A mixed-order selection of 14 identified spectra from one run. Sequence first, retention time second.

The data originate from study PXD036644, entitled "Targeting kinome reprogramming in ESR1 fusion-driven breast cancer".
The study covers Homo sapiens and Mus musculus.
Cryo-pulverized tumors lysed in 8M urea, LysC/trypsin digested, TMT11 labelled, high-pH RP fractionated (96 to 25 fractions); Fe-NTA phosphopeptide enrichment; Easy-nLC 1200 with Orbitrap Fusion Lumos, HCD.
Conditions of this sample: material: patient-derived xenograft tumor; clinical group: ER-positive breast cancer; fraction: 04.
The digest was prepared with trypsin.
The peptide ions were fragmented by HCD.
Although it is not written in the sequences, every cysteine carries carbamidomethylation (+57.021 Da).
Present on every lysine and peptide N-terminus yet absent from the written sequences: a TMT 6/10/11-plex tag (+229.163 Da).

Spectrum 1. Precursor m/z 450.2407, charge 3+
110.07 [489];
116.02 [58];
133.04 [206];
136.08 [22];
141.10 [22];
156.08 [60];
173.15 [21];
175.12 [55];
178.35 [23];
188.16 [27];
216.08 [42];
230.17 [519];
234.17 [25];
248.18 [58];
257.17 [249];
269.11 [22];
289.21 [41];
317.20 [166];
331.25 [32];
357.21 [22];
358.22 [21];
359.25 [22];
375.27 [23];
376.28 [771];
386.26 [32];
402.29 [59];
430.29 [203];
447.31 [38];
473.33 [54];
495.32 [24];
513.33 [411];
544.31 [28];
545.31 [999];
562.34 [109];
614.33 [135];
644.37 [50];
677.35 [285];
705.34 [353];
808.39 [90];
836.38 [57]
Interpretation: SLDCMHK 0.99
Assigned peaks: [(376.28, "y1+"), (513.33, "y2+"), (257.17, "y2++"), (644.37, "y3+"), (317.20, "b1+"), (430.29, "b2+"), (545.31, "b3+"), (705.34, "b4+"), (836.38, "b5+"), (359.25, "y1-NH3+"), (495.32, "y2-H2O+"), (289.21, "a1+"), (402.29, "a2+"), (677.35, "a4+"), (808.39, "a5+"), (269.11, "internal MH"), (110.07, "imm. H"), (133.04, "imm. C(cam)"), (230.17, "cleaved tag")]
Retention time: 36.3 min

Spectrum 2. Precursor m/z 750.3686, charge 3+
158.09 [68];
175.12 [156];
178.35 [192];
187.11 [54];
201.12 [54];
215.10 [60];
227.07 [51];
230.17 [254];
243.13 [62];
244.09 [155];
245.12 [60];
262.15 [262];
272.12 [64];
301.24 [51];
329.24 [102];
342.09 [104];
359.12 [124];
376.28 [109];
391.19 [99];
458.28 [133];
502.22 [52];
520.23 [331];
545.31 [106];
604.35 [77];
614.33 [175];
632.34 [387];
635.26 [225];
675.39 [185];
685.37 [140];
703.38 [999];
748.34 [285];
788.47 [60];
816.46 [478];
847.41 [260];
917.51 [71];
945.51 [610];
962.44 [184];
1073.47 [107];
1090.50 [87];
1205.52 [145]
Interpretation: VESSALEVDQDVLDEESR 0.99
Assigned peaks: [(175.12, "y1+"), (262.15, "y2+"), (391.19, "y3+"), (520.23, "y4+"), (635.26, "y5+"), (748.34, "y6+"), (847.41, "y7+"), (962.44, "y8+"), (1090.50, "y9+"), (1205.52, "y10+"), (329.24, "b1+"), (458.28, "b2+"), (545.31, "b3+"), (632.34, "b4+"), (703.38, "b5+"), (816.46, "b6+"), (945.51, "b7+"), (158.09, "y1-NH3+"), (245.12, "y2-NH3+"), (502.22, "y4-H2O+"), (1073.47, "y9-NH3+"), (614.33, "b4-H2O+"), (685.37, "b5-H2O+"), (301.24, "a1+"), (604.35, "a4+"), (675.39, "a5+"), (788.47, "a6+"), (917.51, "a7+"), (187.11, "internal VD-CO"), (215.10, "internal VD"), (243.13, "internal LE"), (244.09, "internal DQ"), (359.12, "internal DQD"), (230.17, "cleaved tag")]
Retention time: 69.8 min

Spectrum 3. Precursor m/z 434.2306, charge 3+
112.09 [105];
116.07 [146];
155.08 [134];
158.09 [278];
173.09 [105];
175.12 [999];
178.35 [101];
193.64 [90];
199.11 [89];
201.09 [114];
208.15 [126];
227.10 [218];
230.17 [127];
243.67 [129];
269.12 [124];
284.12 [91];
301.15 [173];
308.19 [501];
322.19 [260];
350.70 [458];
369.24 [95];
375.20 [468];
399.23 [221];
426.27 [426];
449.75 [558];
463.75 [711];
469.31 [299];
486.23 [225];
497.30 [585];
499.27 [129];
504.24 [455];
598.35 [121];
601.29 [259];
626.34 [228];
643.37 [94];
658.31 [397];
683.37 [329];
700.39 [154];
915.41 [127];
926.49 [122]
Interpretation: RGAEGPEAER 0.99
Assigned peaks: [(175.12, "y1+"), (375.20, "y3+"), (504.24, "y4+"), (601.29, "y5+"), (301.15, "y5++"), (658.31, "y6+"), (915.41, "y9+"), (193.64, "b1++"), (643.37, "b4+"), (322.19, "b4++"), (700.39, "b5+"), (350.70, "b5++"), (399.23, "b6++"), (926.49, "b7+"), (463.75, "b7++"), (499.27, "b8++"), (158.09, "y1-NH3+"), (486.23, "y4-H2O+"), (426.27, "b2-NH3+"), (497.30, "b3-NH3+"), (626.34, "b4-NH3+"), (683.37, "b5-NH3+"), (155.08, "internal GP"), (173.09, "internal AE-CO"), (199.11, "internal PE-CO"), (201.09, "internal AE"), (227.10, "internal PE"), (284.12, "internal EGP"), (112.09, "imm. R-NH3"), (230.17, "cleaved tag")]
Retention time: 20.7 min

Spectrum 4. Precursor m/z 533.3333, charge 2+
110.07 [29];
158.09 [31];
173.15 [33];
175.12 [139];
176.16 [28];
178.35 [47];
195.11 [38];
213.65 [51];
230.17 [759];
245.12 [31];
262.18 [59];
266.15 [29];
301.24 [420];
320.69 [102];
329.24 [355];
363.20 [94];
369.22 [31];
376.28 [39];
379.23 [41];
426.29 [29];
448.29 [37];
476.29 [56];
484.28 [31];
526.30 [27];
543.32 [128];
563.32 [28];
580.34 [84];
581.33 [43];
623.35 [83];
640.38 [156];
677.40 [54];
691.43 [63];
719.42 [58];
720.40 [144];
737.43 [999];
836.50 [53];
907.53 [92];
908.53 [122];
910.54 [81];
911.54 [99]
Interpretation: VPPPALSR 0.99
Assigned peaks: [(175.12, "y1+"), (543.32, "y5+"), (640.38, "y6+"), (320.69, "y6++"), (737.43, "y7+"), (369.22, "y7++"), (329.24, "b1+"), (426.29, "b2+"), (691.43, "b5+"), (158.09, "y1-NH3+"), (245.12, "y2-NH3+"), (526.30, "y5-NH3+"), (623.35, "y6-NH3+"), (719.42, "y7-H2O+"), (720.40, "y7-NH3+"), (301.24, "a1+"), (195.11, "internal PP"), (266.15, "internal PPA"), (363.20, "internal PPPA"), (379.23, "internal PPAL"), (476.29, "internal PPPAL"), (563.32, "internal PPPALS"), (230.17, "cleaved tag")]
Retention time: 41.7 min

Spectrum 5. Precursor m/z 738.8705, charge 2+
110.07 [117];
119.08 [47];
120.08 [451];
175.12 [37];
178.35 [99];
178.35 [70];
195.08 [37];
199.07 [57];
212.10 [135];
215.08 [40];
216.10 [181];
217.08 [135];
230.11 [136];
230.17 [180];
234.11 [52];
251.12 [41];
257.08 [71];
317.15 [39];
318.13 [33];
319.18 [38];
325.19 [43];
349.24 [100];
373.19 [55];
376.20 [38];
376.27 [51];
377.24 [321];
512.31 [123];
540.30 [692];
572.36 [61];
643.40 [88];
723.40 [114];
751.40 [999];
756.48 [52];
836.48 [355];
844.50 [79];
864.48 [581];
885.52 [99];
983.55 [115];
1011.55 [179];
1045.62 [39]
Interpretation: FYPNLFMTQS 0.99
Assigned peaks: [(234.11, "y2+"), (377.24, "b1+"), (540.30, "b2+"), (751.40, "b4+"), (864.48, "b5+"), (1011.55, "b6+"), (216.10, "y2-H2O+"), (217.08, "y2-NH3+"), (317.15, "y3-H2O+"), (318.13, "y3-NH3+"), (349.24, "a1+"), (512.31, "a2+"), (723.40, "a4+"), (836.48, "a5+"), (983.55, "a6+"), (212.10, "internal PN"), (230.11, "internal TQ"), (325.19, "internal PNL"), (120.08, "imm. F"), (230.17, "cleaved tag")]
Probably co-isolated: TLQALEFHTVPFQLLAR [z=3] - y1+ 175.12, b3+ 572.36, b4+ 643.40, b5+ 756.48, y7+ 844.50, b6+ 885.52
Retention time: 97.7 min

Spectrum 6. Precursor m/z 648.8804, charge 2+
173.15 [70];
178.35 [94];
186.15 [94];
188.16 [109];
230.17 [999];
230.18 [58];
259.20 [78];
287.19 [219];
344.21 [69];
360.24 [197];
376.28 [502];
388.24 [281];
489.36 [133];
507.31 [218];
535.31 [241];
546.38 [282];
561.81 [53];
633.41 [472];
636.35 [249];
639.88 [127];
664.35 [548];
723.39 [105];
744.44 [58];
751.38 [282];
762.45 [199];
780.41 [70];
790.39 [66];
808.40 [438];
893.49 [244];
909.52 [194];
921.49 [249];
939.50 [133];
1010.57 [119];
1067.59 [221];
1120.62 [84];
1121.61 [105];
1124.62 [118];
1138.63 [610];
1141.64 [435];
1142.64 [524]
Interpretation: GTFESGLK 0.99
Assigned peaks: [(376.28, "y1+"), (489.36, "y2+"), (546.38, "y3+"), (633.41, "y4+"), (762.45, "y5+"), (909.52, "y6+"), (1010.57, "y7+"), (287.19, "b1+"), (388.24, "b2+"), (535.31, "b3+"), (664.35, "b4+"), (751.38, "b5+"), (808.40, "b6+"), (921.49, "b7+"), (744.44, "y5-H2O+"), (790.39, "b6-H2O+"), (259.20, "a1+"), (360.24, "a2+"), (507.31, "a3+"), (636.35, "a4+"), (723.39, "a5+"), (780.41, "a6+"), (893.49, "a7+"), (639.88, "precursor-H2O++"), (230.17, "cleaved tag")]
Retention time: 47.4 min

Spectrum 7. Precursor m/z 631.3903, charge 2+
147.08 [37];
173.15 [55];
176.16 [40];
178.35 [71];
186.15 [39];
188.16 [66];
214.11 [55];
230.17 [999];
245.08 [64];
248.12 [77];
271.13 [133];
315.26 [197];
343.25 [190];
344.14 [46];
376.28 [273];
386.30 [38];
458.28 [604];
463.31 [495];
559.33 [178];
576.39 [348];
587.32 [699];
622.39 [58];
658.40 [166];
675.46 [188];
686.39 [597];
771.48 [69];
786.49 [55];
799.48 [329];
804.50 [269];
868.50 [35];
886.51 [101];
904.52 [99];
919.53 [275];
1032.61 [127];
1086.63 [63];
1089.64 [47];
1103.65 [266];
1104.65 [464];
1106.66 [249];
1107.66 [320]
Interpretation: LDEVISK 0.99
Assigned peaks: [(376.28, "y1+"), (463.31, "y2+"), (576.39, "y3+"), (675.46, "y4+"), (804.50, "y5+"), (919.53, "y6+"), (343.25, "b1+"), (458.28, "b2+"), (587.32, "b3+"), (686.39, "b4+"), (799.48, "b5+"), (886.51, "b6+"), (786.49, "y5-H2O+"), (868.50, "b6-H2O+"), (315.26, "a1+"), (559.33, "a3+"), (658.40, "a4+"), (771.48, "a5+"), (622.39, "precursor-H2O++"), (245.08, "internal DE"), (344.14, "internal DEV"), (230.17, "cleaved tag")]
Retention time: 62.2 min

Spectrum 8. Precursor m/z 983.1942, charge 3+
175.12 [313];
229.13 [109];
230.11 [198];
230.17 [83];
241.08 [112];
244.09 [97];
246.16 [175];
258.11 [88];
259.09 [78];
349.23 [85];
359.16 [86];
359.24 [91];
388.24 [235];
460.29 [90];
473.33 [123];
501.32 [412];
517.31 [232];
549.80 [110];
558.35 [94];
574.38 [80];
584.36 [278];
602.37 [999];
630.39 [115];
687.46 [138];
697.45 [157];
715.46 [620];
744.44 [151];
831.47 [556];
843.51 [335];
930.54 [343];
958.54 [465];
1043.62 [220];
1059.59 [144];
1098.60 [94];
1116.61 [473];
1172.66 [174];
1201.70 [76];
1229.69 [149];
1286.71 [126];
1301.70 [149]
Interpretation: GTITIQDTGIGMTQEELVSNLGTIAR 0.99
Assigned peaks: [(175.12, "y1+"), (246.16, "y2+"), (359.24, "y3+"), (460.29, "y4+"), (517.31, "y5+"), (630.39, "y6+"), (744.44, "y7+"), (831.47, "y8+"), (930.54, "y9+"), (1043.62, "y10+"), (1172.66, "y11+"), (1301.70, "y12+"), (388.24, "b2+"), (501.32, "b3+"), (602.37, "b4+"), (715.46, "b5+"), (843.51, "b6+"), (958.54, "b7+"), (1059.59, "b8+"), (1116.61, "b9+"), (1229.69, "b10+"), (1286.71, "b11+"), (229.13, "y2-NH3+"), (584.36, "b4-H2O+"), (697.45, "b5-H2O+"), (1098.60, "b9-H2O+"), (473.33, "a3+"), (574.38, "a4+"), (687.46, "a5+"), (1201.70, "a10+"), (230.11, "internal TQ"), (241.08, "internal EE-H2O"), (244.09, "internal QD"), (258.11, "internal QE"), (259.09, "internal EE"), (359.16, "internal TQE"), (230.17, "cleaved tag")]
Retention time: 98.0 min

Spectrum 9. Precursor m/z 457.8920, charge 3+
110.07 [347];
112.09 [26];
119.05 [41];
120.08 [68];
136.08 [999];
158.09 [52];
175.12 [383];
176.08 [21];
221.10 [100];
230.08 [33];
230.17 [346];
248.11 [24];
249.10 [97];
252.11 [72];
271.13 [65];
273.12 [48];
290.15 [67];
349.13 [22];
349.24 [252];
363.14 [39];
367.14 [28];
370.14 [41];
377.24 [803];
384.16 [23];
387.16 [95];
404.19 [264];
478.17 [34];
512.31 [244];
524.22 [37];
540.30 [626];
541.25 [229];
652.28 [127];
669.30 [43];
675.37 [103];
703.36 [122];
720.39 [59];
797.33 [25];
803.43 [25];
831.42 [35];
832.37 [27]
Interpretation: FYYQHNDR 0.99
Assigned peaks: [(175.12, "y1+"), (290.15, "y2+"), (404.19, "y3+"), (541.25, "y4+"), (271.13, "y4++"), (669.30, "y5+"), (832.37, "y6+"), (377.24, "b1+"), (540.30, "b2+"), (703.36, "b3+"), (831.42, "b4+"), (158.09, "y1-NH3+"), (273.12, "y2-NH3+"), (387.16, "y3-NH3+"), (524.22, "y4-NH3+"), (652.28, "y5-NH3+"), (349.24, "a1+"), (512.31, "a2+"), (675.37, "a3+"), (803.43, "a4+"), (230.08, "internal ND"), (252.11, "internal HN"), (367.14, "internal HND"), (110.07, "imm. H"), (112.09, "imm. R-NH3"), (120.08, "imm. F"), (136.08, "imm. Y"), (230.17, "cleaved tag")]
Retention time: 32.4 min

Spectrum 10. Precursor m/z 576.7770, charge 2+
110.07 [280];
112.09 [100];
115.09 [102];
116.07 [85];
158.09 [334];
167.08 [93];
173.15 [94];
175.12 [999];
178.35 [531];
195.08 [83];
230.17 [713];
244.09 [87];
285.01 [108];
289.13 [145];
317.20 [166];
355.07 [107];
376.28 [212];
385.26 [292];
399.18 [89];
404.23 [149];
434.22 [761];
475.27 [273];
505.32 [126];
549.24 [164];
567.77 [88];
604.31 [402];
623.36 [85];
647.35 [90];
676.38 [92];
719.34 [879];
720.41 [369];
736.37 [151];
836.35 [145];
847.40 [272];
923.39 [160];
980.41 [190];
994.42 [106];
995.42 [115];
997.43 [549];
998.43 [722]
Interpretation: SSAEDQMR 0.99
Assigned peaks: [(175.12, "y1+"), (434.22, "y3+"), (549.24, "y4+"), (836.35, "y7+"), (317.20, "b1+"), (404.23, "b2+"), (475.27, "b3+"), (604.31, "b4+"), (719.34, "b5+"), (847.40, "b6+"), (158.09, "y1-NH3+"), (289.13, "y2-NH3+"), (567.77, "precursor-H2O++"), (244.09, "internal DQ"), (112.09, "imm. R-NH3"), (230.17, "cleaved tag")]
Retention time: 24.1 min

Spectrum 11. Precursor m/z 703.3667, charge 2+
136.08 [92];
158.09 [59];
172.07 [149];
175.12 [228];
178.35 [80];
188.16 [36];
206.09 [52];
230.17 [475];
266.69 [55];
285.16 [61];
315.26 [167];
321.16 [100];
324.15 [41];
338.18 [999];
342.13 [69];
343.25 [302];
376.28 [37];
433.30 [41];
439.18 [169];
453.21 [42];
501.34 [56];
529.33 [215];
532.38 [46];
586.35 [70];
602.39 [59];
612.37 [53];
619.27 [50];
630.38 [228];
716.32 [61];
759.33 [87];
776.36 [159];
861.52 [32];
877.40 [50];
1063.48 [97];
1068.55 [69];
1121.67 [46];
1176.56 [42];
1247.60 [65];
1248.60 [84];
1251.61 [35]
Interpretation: LWTPPEDYR 0.99
Assigned peaks: [(175.12, "y1+"), (338.18, "y2+"), (453.21, "y3+"), (776.36, "y6+"), (877.40, "y7+"), (1063.48, "y8+"), (343.25, "b1+"), (529.33, "b2+"), (630.38, "b3+"), (1068.55, "b7+"), (158.09, "y1-NH3+"), (321.16, "y2-NH3+"), (759.33, "y6-NH3+"), (612.37, "b3-H2O+"), (315.26, "a1+"), (501.34, "a2+"), (602.39, "a3+"), (324.15, "internal PPE"), (342.13, "internal PED"), (439.18, "internal PPED"), (136.08, "imm. Y"), (230.17, "cleaved tag")]
Retention time: 64.0 min

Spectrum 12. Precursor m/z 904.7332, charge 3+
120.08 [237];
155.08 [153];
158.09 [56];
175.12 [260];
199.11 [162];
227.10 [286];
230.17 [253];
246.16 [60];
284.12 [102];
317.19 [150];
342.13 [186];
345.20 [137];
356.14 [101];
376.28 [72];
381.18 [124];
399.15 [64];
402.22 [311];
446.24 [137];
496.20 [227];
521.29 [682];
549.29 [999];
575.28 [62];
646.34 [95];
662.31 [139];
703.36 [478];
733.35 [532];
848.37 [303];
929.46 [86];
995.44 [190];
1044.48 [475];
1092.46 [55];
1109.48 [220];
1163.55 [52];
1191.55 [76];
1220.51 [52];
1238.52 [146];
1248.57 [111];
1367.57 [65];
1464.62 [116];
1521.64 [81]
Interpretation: DGFPGPEDFGPEENFDASEEAAR 0.99
Assigned peaks: [(175.12, "y1+"), (246.16, "y2+"), (317.19, "y3+"), (446.24, "y4+"), (575.28, "y5+"), (662.31, "y6+"), (733.35, "y7+"), (848.37, "y8+"), (995.44, "y9+"), (1109.48, "y10+"), (1238.52, "y11+"), (1367.57, "y12+"), (1464.62, "y13+"), (1521.64, "y14+"), (345.20, "b1+"), (402.22, "b2+"), (549.29, "b3+"), (646.34, "b4+"), (703.36, "b5+"), (929.46, "b7+"), (1044.48, "b8+"), (1191.55, "b9+"), (1248.57, "b10+"), (158.09, "y1-NH3+"), (1092.46, "y10-NH3+"), (1220.51, "y11-H2O+"), (521.29, "a3+"), (1163.55, "a9+"), (155.08, "internal PG"), (199.11, "internal PE-CO"), (227.10, "internal PE"), (284.12, "internal GPE"), (342.13, "internal PED"), (356.14, "internal PEE"), (381.18, "internal PGPE"), (399.15, "internal GPED"), (496.20, "internal PGPED"), (120.08, "imm. F"), (230.17, "cleaved tag")]
Retention time: 74.7 min

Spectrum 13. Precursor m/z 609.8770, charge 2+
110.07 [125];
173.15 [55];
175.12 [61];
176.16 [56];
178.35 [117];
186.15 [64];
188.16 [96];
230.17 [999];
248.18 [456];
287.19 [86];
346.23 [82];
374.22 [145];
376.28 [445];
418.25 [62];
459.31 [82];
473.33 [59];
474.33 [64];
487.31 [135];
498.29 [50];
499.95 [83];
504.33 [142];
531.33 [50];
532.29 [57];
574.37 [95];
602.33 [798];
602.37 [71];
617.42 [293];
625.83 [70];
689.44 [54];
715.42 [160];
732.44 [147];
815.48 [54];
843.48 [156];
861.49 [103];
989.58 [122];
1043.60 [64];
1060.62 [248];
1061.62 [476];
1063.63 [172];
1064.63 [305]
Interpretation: GSLDLQK 0.90; alternatively GSIDLQK 0.10
Assigned peaks (top candidate): [(376.28, "y1+"), (504.33, "y2+"), (617.42, "y3+"), (732.44, "y4+"), (287.19, "b1+"), (374.22, "b2+"), (487.31, "b3+"), (602.33, "b4+"), (715.42, "b5+"), (843.48, "b6+"), (346.23, "a2+"), (459.31, "a3+"), (815.48, "a6+"), (230.17, "cleaved tag")]
Retention time: 47.0 min

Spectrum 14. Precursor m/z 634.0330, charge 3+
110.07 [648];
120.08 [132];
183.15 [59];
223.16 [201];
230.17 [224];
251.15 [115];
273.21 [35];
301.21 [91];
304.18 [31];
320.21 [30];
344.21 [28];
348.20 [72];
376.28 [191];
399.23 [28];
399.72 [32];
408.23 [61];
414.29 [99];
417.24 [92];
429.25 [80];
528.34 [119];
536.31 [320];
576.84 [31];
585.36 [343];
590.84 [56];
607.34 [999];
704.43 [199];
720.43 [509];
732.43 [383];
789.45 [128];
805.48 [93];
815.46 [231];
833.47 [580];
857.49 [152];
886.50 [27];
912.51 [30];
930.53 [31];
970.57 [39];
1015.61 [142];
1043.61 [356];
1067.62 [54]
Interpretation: ALNGFTPLHIACK 0.99
Assigned peaks: [(376.28, "y1+"), (536.31, "y2+"), (607.34, "y3+"), (304.18, "y3++"), (720.43, "y4+"), (857.49, "y5+"), (429.25, "y5++"), (970.57, "y6+"), (1067.62, "y7+"), (301.21, "b1+"), (414.29, "b2+"), (528.34, "b3+"), (585.36, "b4+"), (732.43, "b5+"), (833.47, "b6+"), (930.53, "b7+"), (1043.61, "b8+"), (590.84, "b9++"), (815.46, "b6-H2O+"), (912.51, "b7-H2O+"), (273.21, "a1+"), (704.43, "a5+"), (805.48, "a6+"), (1015.61, "a8+"), (223.16, "internal LH-CO"), (251.15, "internal LH"), (348.20, "internal PLH"), (110.07, "imm. H"), (120.08, "imm. F"), (230.17, "cleaved tag")]
Retention time: 71.7 min